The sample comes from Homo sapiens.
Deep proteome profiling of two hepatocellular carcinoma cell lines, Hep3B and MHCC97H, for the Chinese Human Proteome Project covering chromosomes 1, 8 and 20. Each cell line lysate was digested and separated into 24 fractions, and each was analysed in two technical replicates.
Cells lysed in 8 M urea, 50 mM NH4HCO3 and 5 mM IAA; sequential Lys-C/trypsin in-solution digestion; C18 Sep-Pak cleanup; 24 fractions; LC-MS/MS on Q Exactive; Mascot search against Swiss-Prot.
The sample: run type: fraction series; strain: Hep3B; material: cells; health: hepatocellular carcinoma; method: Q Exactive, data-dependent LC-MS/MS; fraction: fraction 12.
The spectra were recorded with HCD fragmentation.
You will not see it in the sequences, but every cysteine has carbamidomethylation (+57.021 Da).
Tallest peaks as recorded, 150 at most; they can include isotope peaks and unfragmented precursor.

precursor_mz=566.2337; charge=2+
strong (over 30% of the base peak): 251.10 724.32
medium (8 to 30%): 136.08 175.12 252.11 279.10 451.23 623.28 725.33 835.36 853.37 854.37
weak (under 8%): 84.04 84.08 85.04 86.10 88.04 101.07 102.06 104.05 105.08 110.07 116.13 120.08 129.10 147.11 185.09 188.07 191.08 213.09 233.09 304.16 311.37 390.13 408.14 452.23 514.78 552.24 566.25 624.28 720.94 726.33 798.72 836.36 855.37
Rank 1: DYETGDFER
Match confidence: 0.99
Formula: C48H66N12O20
Precursor error: +1.1 ppm
Matched intensity: 87%
Cleavages seen: 6 of 8
Protein match: Platelet-activating factor acetylhydrolase IB subunit beta (PAFAH1B1, P43034)
Precursor neutral mass: 1130.453 Da
Residues whose order the peaks leave open: D1-Y2, G5-D6
Explained peaks:
| m/z | ion |
|---|---|
| 251.10 | a2+ |
| 724.32 | y6+ |
| 853.37 | y7+ |
| 623.28 | y5+ |
| 279.10 | b2+ |
| 725.33 | y6+ 13C |
| 854.37 | y7+ 13C |
| 136.08 | Y immonium |
| 451.23 | y3+ |
| 252.11 | a2+ 13C |
| 835.36 | y7-H2O+ |
| 175.12 | y1+ |
| 624.28 | y5+ 13C |
| 408.14 | b3+ |
| 88.04 | a1+ |
| 102.06 | E immonium |
| 836.36 | y7-H2O+ 13C |
| 452.23 | y3+ 13C |
| 120.08 | F immonium |
| 304.16 | y2+ |
| 726.33 | y6+ 13C2 |
| 855.37 | y7+ 13C2 |
| 390.13 | b3-H2O+ |
| 84.04 | E-H2O immonium |